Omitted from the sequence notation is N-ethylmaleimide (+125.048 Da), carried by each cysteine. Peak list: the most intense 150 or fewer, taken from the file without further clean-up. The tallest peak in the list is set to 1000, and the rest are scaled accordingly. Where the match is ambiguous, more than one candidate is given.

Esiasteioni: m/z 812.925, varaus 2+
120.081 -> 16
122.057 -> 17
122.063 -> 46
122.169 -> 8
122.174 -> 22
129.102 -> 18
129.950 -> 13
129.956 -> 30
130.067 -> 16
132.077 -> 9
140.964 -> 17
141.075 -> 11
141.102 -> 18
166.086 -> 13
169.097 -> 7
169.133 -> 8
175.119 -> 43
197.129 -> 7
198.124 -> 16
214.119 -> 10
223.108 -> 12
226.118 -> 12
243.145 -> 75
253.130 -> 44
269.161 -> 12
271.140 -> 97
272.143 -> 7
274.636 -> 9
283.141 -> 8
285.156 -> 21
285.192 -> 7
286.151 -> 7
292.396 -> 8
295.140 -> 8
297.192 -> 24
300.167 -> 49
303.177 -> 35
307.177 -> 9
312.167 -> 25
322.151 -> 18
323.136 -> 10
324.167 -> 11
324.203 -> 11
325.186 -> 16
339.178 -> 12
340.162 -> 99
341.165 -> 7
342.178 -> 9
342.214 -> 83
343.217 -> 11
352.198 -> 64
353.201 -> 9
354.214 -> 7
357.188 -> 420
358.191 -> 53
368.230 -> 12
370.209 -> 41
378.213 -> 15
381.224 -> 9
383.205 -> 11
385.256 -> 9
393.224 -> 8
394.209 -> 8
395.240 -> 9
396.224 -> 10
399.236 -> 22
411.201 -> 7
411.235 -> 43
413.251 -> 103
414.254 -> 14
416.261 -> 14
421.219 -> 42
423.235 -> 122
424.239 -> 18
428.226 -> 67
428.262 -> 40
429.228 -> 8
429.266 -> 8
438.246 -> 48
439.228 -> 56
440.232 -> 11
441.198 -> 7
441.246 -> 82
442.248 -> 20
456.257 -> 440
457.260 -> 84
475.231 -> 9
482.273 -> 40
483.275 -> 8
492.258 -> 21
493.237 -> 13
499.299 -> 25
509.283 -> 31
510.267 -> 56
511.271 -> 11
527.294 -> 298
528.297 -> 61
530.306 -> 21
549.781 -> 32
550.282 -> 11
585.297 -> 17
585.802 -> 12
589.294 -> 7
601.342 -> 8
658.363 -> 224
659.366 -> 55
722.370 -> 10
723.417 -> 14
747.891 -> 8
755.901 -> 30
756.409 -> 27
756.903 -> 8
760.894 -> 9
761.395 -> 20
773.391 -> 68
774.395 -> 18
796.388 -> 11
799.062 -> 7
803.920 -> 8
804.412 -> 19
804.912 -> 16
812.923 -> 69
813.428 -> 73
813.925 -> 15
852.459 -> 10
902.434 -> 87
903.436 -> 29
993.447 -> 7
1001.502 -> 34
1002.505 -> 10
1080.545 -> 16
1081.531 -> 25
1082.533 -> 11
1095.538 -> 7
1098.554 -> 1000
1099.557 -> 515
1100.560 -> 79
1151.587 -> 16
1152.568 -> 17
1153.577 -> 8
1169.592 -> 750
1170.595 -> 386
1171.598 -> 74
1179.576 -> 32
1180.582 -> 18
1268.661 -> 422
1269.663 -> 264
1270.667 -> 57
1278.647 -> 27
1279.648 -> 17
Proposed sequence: NK[GG]VAPVEDGANIQR
Confidence in the match: confident, 99%
Chemical formula: C67H113N23O24
Bond coverage: 13 of 13
Species: Caenorhabditis elegans
Observed mass: 1623.835 Da
Residues the ladder does not order: none
Assigned peaks: 141.102 (AP-28 internal), 169.097 (AP internal), 169.133 (PV-28 internal), 175.119 (y(1)), 197.129 (PV internal), 286.151 (y(2)-17), 303.177 (y(2)), 339.178 (b(2)-18), 340.162 (b(2)-17), 341.165 (b(2)-17 M+1), 342.214 (K[GG]V internal), 343.217 (K[GG]V internal M+1), 357.188 (b(2)), 358.191 (b(2) M+1), 399.236 (y(3)-17), 413.251 (K[GG]VA internal), 414.254 (K[GG]VA internal M+1), 416.261 (y(3)), 428.262 (a(3)), 429.266 (a(3) M+1), 438.246 (b(3)-18), 439.228 (b(3)-17), 440.232 (b(3)-17 M+1), 441.198 (PVED internal), 456.257 (b(3)), 457.260 (b(3) M+1), 499.299 (a(4)), 509.283 (b(4)-18), 510.267 (b(4)-17), 511.271 (b(4)-17 M+1), 527.294 (b(4)), 528.297 (b(4) M+1), 530.306 (y(4)), 549.781 (y(10)^2), 550.282 (y(10)^2 M+1), 585.297 (y(11)^2), 585.802 (y(11)^2 M+1), 601.342 (y(5)), 658.363 (y(6)), 659.366 (y(6) M+1), 723.417 (b(6)), 755.901 (y(13)^2), 756.409 (y(13)^2 M+1), 773.391 (y(7)), 774.395 (y(7) M+1), 803.920 (p-18^2), 804.412 (p-17^2), 804.912 (p-17^2 M+1), 812.923 (p^2), 813.428 (p^2 M+1), 813.925 (p^2 M+2), 852.459 (b(7)), 902.434 (y(8)), 903.436 (y(8) M+1), 1001.502 (y(9)), 1002.505 (y(9) M+1), 1080.545 (y(10)-18), 1081.531 (y(10)-17), 1082.533 (y(10)-17 M+1), 1095.538 (b(10)), 1098.554 (y(10)), 1099.557 (y(10) M+1), 1100.560 (y(10) M+2), 1151.587 (y(11)-18), 1152.568 (y(11)-17), 1153.577 (y(11)-17 M+1), 1169.592 (y(11)), 1170.595 (y(11) M+1), 1171.598 (y(11) M+2), 1268.661 (y(12)), 1269.663 (y(12) M+1), 1270.667 (y(12) M+2)

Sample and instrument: The biological source of the sample is Caenorhabditis elegans. Conditions of this sample: material: whole worms; genotype: wild type; time: day 5 of adulthood; extract: diGly (K-ε-GG) peptide enrichment; treatment: rpn-6 RNAi. Enzyme: trypsin. Recorded with HCD fragmentation (instrument: Q Exactive HF).